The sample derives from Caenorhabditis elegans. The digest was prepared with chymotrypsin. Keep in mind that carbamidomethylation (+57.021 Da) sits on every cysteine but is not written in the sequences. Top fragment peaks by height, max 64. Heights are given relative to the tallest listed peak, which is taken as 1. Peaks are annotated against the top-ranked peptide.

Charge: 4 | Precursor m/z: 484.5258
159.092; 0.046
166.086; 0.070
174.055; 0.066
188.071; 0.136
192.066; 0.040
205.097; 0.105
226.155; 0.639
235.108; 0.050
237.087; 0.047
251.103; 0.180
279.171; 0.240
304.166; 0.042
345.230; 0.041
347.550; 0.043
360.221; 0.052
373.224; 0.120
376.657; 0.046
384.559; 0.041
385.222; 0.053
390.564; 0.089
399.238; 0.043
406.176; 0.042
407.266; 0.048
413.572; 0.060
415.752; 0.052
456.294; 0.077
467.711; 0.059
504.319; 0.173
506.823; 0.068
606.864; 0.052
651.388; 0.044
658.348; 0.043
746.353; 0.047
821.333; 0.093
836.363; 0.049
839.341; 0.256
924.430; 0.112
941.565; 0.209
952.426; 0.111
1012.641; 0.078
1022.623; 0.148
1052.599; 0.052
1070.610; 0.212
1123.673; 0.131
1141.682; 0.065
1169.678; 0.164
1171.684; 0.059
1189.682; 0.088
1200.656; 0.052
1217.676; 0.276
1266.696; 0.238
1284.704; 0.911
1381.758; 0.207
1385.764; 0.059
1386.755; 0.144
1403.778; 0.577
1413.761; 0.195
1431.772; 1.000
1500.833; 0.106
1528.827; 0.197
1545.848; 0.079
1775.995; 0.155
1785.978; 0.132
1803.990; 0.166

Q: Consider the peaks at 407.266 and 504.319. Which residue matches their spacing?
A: Taking the difference yields 97.053, in agreement with proline (P), residue mass 97.053.

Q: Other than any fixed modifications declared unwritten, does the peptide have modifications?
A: No reportable modification.

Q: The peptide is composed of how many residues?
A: The peptide has 16 residues.

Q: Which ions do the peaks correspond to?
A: y(2) +FL 279.171, y(3) +K 407.266, y(4) +P 504.319, y(5) +F 651.388, b(8) 941.565, b(9)^3+ +V 347.550, b(10) +E 1169.678, b(10)^3+ 390.564, b(11) +D 1284.704, b(12) +F 1431.772, b(13) +P 1528.827, b(15) +KF 1803.990, b(9)-H2O 1022.623, b(11)-H2O 1266.696, b(12)-H2O 1413.761, b(15)-H2O 1785.978, a(10) 1141.682, a(12) 1403.778, a(13) 1500.833, a(15) 1775.995, int(PK) 226.155, int(FPK) 373.224

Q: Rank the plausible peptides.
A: VDRRTGKKVEDFPKFL, probability 99%

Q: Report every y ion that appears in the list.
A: y2, y3, y4 and y5.

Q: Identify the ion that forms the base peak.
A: What appears at m/z 1431.772 is b(12), namely the first 12 residues (VDRRTGKKVEDF), charge 1+.